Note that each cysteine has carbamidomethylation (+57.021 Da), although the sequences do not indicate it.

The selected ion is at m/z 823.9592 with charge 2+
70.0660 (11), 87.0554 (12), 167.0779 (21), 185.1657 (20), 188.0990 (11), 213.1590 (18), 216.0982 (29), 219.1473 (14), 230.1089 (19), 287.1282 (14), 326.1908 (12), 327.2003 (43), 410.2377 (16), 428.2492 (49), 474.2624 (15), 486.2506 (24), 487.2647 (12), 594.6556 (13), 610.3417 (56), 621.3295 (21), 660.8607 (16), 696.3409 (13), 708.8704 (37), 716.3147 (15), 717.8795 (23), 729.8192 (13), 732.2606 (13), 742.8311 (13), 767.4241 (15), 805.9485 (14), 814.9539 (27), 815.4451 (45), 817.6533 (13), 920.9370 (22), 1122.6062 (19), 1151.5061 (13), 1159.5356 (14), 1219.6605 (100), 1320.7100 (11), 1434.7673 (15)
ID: LVNTPSTVTIFEAVR
Assignment confidence: confident
Molecular formula: C74H123N19O23; Calculated mass: 1645.9039 Da; Precursor error: -0.0 ppm; Share of listed intensity explained: 71%; Cleavages seen: 7 of 14; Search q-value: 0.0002; Measured neutral mass: 1645.904 Da
Assigned peaks: [(70.0660, "immonium P"), (87.0554, "immonium N"), (185.1657, "a2"), (213.1590, "b2"), (216.0982, "int(NT)"), (327.2003, "b3"), (410.2377, "b4-18"), (428.2492, "b4"), (474.2624, "y4"), (486.2506, "int(PSTVT)"), (610.3417, "y11(2+)"), (621.3295, "y5"), (660.8607, "y12(2+)"), (708.8704, "y13-18(2+)"), (717.8795, "y13(2+)"), (767.4241, "y14(2+)"), (814.9539, "parent-18(2+)"), (815.4451, "parent-17(2+)"), (1122.6062, "y10"), (1219.6605, "y11"), (1320.7100, "y12"), (1434.7673, "y13")]

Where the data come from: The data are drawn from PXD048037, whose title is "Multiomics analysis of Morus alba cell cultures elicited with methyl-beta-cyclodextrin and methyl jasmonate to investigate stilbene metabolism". The sample analysed here came from Morus alba. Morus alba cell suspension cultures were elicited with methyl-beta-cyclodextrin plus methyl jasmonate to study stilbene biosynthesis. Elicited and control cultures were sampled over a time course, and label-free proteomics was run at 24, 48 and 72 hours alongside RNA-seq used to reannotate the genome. The sample: material: suspension culture cells; extract: total protein, phenol extraction, tryptic digest; time: 48 h. Proteolysis: trypsin. The peptide ions were fragmented by CID; the mass spectrometer was 6550 iFunnel Q-TOF LC/MS.